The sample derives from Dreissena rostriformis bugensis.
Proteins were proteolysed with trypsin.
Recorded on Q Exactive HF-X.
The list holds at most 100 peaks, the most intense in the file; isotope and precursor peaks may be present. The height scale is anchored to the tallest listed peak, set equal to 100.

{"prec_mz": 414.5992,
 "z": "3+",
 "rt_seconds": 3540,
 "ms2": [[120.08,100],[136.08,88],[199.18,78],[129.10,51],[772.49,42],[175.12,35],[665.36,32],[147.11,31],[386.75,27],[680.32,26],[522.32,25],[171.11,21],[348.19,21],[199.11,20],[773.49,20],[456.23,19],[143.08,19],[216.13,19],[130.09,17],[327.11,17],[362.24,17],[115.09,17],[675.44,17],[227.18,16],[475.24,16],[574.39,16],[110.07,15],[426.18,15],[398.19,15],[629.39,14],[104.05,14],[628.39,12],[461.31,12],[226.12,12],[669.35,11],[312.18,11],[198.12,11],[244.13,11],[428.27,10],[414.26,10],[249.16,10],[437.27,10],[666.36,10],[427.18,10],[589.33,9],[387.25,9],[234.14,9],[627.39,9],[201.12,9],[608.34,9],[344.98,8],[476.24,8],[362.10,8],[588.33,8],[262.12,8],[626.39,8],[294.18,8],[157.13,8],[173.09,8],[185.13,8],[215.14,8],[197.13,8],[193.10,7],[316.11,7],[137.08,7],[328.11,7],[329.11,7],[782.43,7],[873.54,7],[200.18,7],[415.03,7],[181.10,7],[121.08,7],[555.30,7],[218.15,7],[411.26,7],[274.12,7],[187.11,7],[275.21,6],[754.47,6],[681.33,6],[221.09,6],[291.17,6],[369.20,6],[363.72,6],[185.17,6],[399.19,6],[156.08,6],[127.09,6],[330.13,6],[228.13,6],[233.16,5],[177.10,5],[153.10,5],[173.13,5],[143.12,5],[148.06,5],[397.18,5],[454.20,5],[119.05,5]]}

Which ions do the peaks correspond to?
147.11 is y1, 275.21 is y2, 362.24 is y3, 461.31 is y4, 574.39 is y5, 675.44 is y6, 772.49 is y7, 386.75 is y7^2, 873.54 is y8, 437.27 is y8^2, 227.18 is b2, 129.10 is y1-H2O, 130.09 is y1-NH3, 428.27 is y8-H2O^2, 199.18 is a2, 226.12 is internal-AAT-H2O, 244.13 is internal-AAT, 411.26 is internal-PTLV, 626.39 is internal-PTLVSK, 200.18 is a2 isotope, 387.25 is y7^2 isotope, 773.49 is y7 isotope

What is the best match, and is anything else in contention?
LIAATPTLVSKK
Assignment confidence: 0.99

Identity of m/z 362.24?
The peak at m/z 362.24 belongs to y3, i.e. the last 3 residues (SKK), charge 1+.

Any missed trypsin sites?
missed=1; after K11.

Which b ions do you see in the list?
b2.

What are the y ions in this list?
y1, y2, y3, y4, y5, y6, y7 and y8.